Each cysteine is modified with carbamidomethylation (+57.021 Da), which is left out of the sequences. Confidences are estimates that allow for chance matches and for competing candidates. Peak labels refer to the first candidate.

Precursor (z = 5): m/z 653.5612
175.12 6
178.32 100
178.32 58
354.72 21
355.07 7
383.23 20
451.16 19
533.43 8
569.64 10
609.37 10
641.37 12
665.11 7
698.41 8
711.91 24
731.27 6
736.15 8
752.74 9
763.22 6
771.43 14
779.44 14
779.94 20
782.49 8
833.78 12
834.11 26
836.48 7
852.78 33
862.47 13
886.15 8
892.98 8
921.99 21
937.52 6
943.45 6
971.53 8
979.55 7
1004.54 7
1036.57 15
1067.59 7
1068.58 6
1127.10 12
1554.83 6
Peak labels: y1+ 175.12 | b7++ 354.72 | b8++ 383.23 | b6+ 609.37 | y12++ 641.37 | z14++ 771.43 | y14++ 779.44 | y14++ M+1 779.94 | c8+ 782.49 | y24+++ 833.78 | y24+++ M+1 834.11 | y25+++ 852.78 | c18++ 862.47
Putative IDs: {"NKPVAVVGGGNTAVEEALYLANIASTVTLVHR": "60%", "anything else": "40%"}
Precursor neutral mass: 3262.770 Da

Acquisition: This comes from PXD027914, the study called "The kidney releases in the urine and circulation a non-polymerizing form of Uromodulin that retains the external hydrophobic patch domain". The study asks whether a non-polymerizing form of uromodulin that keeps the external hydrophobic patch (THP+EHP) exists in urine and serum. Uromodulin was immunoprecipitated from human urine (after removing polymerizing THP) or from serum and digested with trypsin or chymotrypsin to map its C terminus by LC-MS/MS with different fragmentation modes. Conditions of this sample: organism: Homo sapiens; method: Orbitrap Fusion Lumos, trypsin digest, EThcD. Enzyme: trypsin. Precursor fragmentation: EThcD.